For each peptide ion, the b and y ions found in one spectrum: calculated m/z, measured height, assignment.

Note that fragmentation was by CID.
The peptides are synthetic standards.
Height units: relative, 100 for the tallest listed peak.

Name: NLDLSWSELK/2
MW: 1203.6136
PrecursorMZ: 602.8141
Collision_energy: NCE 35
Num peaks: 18
228.134 31 b2
260.197 8 y2
343.161 16 b3
375.195 1 y6^2
389.239 9 y3
456.245 21 b4
476.271 13 y4
489.251 7 y8^2
543.277 10 b5
545.793 12 y9^2
662.351 19 y5
729.357 3 b6
749.383 40 y6
816.389 6 b7
862.467 26 y7
945.431 8 b8
977.494 100 y8
1058.515 7 b9

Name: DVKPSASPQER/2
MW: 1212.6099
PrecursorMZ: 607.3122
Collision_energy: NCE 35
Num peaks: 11
343.198 2 b3
436.217 10 y8^2
500.265 37 y9^2
527.282 3 b5
529.273 4 y4
549.799 44 y10^2
598.320 12 b6
616.305 4 y5
687.342 2 y6
774.374 2 y7
871.427 100 y8

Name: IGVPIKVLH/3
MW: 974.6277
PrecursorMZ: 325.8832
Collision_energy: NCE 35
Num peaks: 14
156.077 10 y1
171.113 3 b2
269.161 1 y2
270.181 2 b3
353.734 48 y6^2
354.244 20 b7^2
367.234 1 b4
368.229 3 y3
403.268 12 y7^2
431.779 100 y8^2
480.318 1 b5
496.324 2 y4
706.461 1 y6
707.481 1 b7

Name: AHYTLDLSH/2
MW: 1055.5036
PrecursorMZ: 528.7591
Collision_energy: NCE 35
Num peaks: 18
156.077 5 y1
209.103 38 b2
243.109 5 y2
343.179 1 y6^2
356.193 11 y3
372.167 25 b3
424.711 2 y7^2
451.224 2 b8^2
471.220 13 y4
473.214 6 b4
493.241 33 y8^2
584.304 9 y5
586.298 5 b5
685.352 37 y6
701.325 19 b6
814.409 6 b7
848.415 100 y7
901.441 14 b8

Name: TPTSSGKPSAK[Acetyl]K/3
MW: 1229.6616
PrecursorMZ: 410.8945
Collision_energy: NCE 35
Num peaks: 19
199.108 19 b2
286.674 44 y5^2
300.155 2 b3
330.172 6 b7^2
350.721 2 y6^2
379.232 4 y7^2
387.187 2 b4
388.255 2 y3
422.748 16 y8^2
457.733 3 b10^2
466.264 33 y9^2
474.219 2 b5
475.287 6 y4
516.788 100 y10^2
531.241 6 b6
565.314 17 y11^2
572.340 28 y5
659.336 7 b7
844.489 1 y8

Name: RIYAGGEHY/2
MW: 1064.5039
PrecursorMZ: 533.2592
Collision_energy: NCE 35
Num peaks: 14
182.081 2 y1
319.140 15 y2
433.256 9 b3
442.722 100 b8^2
504.293 4 b4
505.204 2 y4
561.314 3 b5
562.226 3 y5
618.336 6 b6
633.263 2 y6
747.378 69 b7
796.326 2 y7
884.437 5 b8
909.410 2 y8

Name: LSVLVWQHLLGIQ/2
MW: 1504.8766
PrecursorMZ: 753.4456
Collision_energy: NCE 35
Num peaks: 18
317.182 3 y3
430.266 1 y4
482.274 4 b8^2
512.344 1 b5
543.350 1 y5
595.358 4 b10^2
623.869 100 b11^2
653.388 1 y11^2
680.409 19 y6
696.904 2 y12^2
698.424 4 b6
808.468 2 y7
994.547 6 y8
1076.625 2 b9
1093.615 5 y9
1189.709 12 b10
1246.731 3 b11
1359.815 10 b12

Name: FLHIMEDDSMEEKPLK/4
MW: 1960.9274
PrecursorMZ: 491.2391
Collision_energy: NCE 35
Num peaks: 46
147.113 2 y1
199.613 3 b3^2
243.176 2 y4^2
248.481 1 y6^3
256.155 2 b4^2
260.197 2 y2
261.160 10 b2
292.162 2 y7^3
307.697 35 y5^2
321.675 8 b5^2
357.250 12 y3
359.515 5 y9^3
372.219 12 y6^2
386.197 18 b6^2
398.219 23 b3
437.739 13 y7^2
440.871 7 y11^3
443.710 25 b7^2
481.255 48 y8^2
484.551 11 y12^3
485.345 28 y4
501.223 6 b8^2
511.303 12 b4
522.246 7 y13^3
535.902 6 b13^3
538.768 49 y9^2
544.740 11 b9^2
567.932 42 y14^3
596.282 94 y10^2
605.627 59 y15^3
610.260 4 b10^2
614.387 17 y5
642.343 17 b5
660.803 100 y11^2
674.781 3 b11^2
726.323 17 y12^2
739.302 4 b12^2
743.430 9 y6
771.386 7 b6
782.865 8 y13^2
803.350 4 b13^2
851.395 3 y14^2
874.470 1 y7
886.413 3 b7
1001.440 2 b8
1088.472 2 b9

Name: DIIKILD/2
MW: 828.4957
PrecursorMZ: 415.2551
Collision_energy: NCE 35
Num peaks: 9
134.045 4 y1
229.118 36 b2
247.129 2 y2
342.202 5 b3
348.736 1 b6^2
488.308 12 y4
583.381 3 b5
601.392 100 y5
696.465 16 b6

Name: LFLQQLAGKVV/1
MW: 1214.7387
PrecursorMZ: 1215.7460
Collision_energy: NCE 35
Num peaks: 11
502.302 2 b4
586.392 2 y6
630.361 5 b5
714.451 2 y7
743.445 9 b6
814.482 14 b7
842.509 2 y8
871.504 12 b8
955.594 3 y9
999.599 18 b9
1098.667 100 b10

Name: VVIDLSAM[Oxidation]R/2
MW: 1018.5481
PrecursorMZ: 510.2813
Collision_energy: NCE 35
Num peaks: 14
199.144 27 b2
312.228 8 b3
322.154 4 y2
393.191 12 y3
411.213 42 y7^2
427.255 17 b4
460.747 10 y8^2
480.223 38 y4
540.339 15 b5
593.308 15 y5
627.371 4 b6
708.334 40 y6
821.419 100 y7
845.444 2 b8

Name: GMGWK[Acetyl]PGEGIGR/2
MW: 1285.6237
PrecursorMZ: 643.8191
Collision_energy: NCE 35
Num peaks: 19
232.140 2 y2
402.246 7 y4
428.238 3 y8^2
432.170 6 b4
471.711 2 b9^2
521.277 6 y9^2
531.289 4 y5
549.788 10 y10^2
588.310 3 y6
602.276 52 b5
615.308 8 y11^2
685.363 100 y7
699.328 2 b6
756.350 6 b7
855.468 20 y8
885.392 4 b8
1055.498 4 b10
1098.569 2 y10
1112.519 1 b11

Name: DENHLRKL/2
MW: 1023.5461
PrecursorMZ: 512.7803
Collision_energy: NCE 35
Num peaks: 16
245.077 7 b2
260.197 3 y2
333.724 12 y5^2
359.120 3 b3
383.186 7 b6^2
390.746 40 y6^2
416.298 16 y3
447.233 90 b7^2
455.267 100 y7^2
496.179 21 b4
529.382 12 y4
609.263 7 b5
666.441 13 y5
765.364 10 b6
780.484 6 y6
893.459 1 b7

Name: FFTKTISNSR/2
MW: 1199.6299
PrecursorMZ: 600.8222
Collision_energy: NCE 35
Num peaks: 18
262.151 2 y2
295.144 12 b2
313.171 1 b5^2
339.182 1 y6^2
376.194 5 y3
396.192 12 b3
403.230 8 y7^2
453.754 36 y8^2
463.226 24 y4
524.287 4 b4
527.288 15 y9^2
576.310 34 y5
625.334 9 b5
677.358 100 y6
738.419 5 b6
805.453 23 y7
825.451 1 b7
906.500 33 y8